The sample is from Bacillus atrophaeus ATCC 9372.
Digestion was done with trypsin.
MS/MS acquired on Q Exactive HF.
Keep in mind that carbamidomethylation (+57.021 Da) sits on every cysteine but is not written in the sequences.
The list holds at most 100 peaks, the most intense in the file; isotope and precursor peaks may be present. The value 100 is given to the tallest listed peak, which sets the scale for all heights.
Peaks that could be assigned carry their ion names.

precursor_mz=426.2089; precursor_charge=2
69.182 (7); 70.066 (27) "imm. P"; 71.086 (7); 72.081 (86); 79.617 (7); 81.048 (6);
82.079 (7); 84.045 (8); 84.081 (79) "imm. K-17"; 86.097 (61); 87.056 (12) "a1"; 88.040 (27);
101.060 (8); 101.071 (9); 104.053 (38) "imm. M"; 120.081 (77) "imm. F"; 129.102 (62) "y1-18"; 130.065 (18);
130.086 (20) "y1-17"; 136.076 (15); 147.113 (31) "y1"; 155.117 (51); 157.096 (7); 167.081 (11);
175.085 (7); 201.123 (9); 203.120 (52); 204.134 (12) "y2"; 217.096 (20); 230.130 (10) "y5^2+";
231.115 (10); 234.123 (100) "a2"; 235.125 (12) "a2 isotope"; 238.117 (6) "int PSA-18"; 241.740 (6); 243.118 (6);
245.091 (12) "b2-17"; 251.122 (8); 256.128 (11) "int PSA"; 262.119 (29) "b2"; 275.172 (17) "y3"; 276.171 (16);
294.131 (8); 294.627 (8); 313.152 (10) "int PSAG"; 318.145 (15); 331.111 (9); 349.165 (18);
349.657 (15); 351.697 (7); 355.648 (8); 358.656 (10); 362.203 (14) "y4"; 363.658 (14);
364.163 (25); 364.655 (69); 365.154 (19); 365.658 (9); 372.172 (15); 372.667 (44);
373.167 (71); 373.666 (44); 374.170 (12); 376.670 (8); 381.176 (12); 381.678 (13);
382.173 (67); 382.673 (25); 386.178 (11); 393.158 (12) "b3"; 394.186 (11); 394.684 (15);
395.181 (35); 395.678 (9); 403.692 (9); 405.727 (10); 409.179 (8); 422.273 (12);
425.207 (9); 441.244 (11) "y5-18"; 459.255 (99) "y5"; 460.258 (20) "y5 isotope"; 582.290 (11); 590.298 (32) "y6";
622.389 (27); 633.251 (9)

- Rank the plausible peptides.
  NFMPSAGK [0.99]

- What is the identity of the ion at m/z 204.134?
  Peak at m/z 204.134, assigned y2: the last 2 residues (GK), charge 1+.

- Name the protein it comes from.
  Biotin carboxylase (BATR1942_10485, A0ABN3ZAQ7), residues 348 to 355.